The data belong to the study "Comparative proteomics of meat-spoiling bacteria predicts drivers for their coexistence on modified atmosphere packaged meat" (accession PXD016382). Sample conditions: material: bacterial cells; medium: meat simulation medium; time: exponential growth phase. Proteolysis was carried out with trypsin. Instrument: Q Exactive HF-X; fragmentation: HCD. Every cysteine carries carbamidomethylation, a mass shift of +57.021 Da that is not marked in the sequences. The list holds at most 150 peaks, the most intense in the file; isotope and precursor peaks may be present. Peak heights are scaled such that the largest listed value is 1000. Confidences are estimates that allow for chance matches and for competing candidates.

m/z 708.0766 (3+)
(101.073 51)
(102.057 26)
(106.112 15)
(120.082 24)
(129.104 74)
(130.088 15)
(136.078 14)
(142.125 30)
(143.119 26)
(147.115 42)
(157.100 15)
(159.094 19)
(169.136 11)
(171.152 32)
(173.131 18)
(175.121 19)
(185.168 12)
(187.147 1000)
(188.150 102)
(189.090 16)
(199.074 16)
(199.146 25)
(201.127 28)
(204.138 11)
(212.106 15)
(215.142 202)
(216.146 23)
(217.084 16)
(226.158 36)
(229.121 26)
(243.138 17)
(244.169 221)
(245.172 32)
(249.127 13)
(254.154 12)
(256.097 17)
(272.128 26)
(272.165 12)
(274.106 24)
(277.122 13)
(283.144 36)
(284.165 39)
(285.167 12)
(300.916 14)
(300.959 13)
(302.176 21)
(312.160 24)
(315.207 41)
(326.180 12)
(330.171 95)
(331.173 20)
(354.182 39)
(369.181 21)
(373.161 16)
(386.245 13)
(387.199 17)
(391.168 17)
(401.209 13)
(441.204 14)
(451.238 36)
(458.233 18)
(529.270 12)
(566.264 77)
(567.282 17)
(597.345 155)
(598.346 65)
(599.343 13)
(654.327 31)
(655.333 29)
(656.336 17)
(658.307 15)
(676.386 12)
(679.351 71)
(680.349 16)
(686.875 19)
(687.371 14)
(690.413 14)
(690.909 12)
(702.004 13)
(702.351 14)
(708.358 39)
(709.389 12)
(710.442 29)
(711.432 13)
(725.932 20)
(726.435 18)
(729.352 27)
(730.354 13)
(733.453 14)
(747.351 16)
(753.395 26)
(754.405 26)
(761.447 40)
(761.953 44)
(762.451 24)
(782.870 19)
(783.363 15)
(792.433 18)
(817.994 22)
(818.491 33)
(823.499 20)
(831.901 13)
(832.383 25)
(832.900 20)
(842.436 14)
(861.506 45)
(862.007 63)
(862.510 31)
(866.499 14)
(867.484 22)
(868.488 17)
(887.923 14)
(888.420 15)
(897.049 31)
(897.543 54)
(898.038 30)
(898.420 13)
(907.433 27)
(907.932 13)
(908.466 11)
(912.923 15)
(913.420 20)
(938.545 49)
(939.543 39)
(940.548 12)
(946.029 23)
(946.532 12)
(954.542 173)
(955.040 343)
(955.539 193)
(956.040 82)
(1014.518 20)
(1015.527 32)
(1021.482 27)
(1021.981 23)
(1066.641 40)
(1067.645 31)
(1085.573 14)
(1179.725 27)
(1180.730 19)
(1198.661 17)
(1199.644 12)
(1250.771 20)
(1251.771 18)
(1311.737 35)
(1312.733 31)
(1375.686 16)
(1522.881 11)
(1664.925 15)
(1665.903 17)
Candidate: TIDASLAAEALKDIIPNAAPK (prob. 99%)
Molecular formula: C94H160N24O31
Calculated mass: 2121.1681 Da
Error: +18.8 ppm
Cleavages seen: 16 of 20
Source protein: Chromosomal replication initiator protein DnaA (dnaA, A0A1D2KLJ2)
Residues the ladder does not order: T1-I2, D13-I15, P16-N17
Labelled peaks:
  147.115 y1
  244.169 y2
  315.207 y3
  386.245 y4
  597.345 y6
  938.545 y9
  1066.641 y10
  1179.725 y11
  1250.771 y12
  690.413 y13^2+
  725.932 y14^2+
  761.447 y15^2+
  817.994 y16^2+
  861.506 y17^2+
  954.542 y19^2+
  215.142 b2
  330.171 b3
  401.209 b4
  129.104 y1-H2O
  130.088 y1-NH3
  226.158 y2-H2O
  946.029 y19-NH3^2+
  312.160 b3-H2O
  187.147 a2
  302.176 a3
  173.131 internal-SL-CO
  201.127 internal-SL
  212.106 internal-PN
  229.121 internal-ID
  254.154 internal-ASL-H2O
  256.097 internal-DAS-H2O
  272.128 internal-AAE
  272.165 internal-ASL
  274.106 internal-DAS
  283.144 internal-PNA
  354.182 internal-PNAA
  451.238 internal-PNAAP
  102.057 immonium E
  188.150 a2 isotope
  216.146 b2 isotope
  245.172 y2 isotope
  331.173 b3 isotope
  598.346 y6 isotope
  690.909 y13^2+ isotope
  726.435 y14^2+ isotope
  761.953 y15^2+ isotope
  762.451 y15^2+ 2nd isotope
  818.491 y16^2+ isotope
  862.007 y17^2+ isotope
  862.510 y17^2+ 2nd isotope
  939.543 y9 isotope
  940.548 y9 2nd isotope
  946.532 y19-NH3^2+ isotope
  955.040 y19^2+ isotope
  955.539 y19^2+ 2nd isotope
  956.040 y19^2+ 3rd isotope
  1067.645 y10 isotope
  1180.730 y11 isotope
  1251.771 y12 isotope